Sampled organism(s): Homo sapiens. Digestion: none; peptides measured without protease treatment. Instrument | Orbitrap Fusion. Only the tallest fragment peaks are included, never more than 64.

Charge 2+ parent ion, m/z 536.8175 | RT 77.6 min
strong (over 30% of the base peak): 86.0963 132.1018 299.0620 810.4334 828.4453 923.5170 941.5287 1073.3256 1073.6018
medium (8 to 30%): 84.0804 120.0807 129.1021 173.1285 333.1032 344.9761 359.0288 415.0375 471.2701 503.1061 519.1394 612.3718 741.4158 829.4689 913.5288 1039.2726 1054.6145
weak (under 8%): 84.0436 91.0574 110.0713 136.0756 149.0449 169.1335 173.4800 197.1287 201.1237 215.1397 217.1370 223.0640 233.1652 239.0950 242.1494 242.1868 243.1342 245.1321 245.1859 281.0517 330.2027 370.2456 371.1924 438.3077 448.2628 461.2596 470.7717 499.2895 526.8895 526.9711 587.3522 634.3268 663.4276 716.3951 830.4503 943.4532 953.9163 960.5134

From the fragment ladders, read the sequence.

Precursor m/z 536.8175, charge 2+, neutral mass 1071.620 Da.

Series: y; read from: C-terminus; start: water plus a proton (19.018):
y1 132.1018: +113.0840 = L/I
y2 245.1859: +113.0841 = L/I
y4 461.2596: +216.0737 = a gap that fits C + L/I, or D + T, or E + S (order open)
Mass difference, last y ion to MH+: 611.37 = a gap, not read here

b ions: N-terminus first, starting mass one proton (1.007):
b2 242.1868: +241.1795 = a gap that fits K + L/I (order open)
b3 370.2456: +128.0588 = Q
b4 499.2895: +129.0439 = E
b5 612.3718: +113.0823 = L/I
b6 741.4158: +129.0440 = E
b7 828.4453: +87.0295 = S
b8 941.5287: +113.0834 = L/I
What is left from the last b ion to MH+ less water: 113.09 = L/I

These singly charged ions give only part of the sequence: [gap 241.1795]QELESLL. L = Leu or Ile.

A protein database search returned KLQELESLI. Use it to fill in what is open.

KL accounts for the 241.1795 gap (calc. 241.179).
Peptide mass: 1071.618 Da (calculated).

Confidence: secure, 99%
Interpreted peaks:
132.1018 y1
245.1859 y2
461.2596 y4
242.1868 b2
370.2456 b3
499.2895 b4
612.3718 b5
741.4158 b6
828.4453 b7
941.5287 b8
471.2701 b8 2+
810.4334 b7-H2O
923.5170 b8-H2O
173.1285 int. SL-CO
201.1237 int. SL
215.1397 int. EL-CO
242.1494 int. LQ
243.1342 int. EL
371.1924 int. LQE
84.0436 immonium E-H2O
84.0804 immonium K-NH3
86.0963 immonium L/I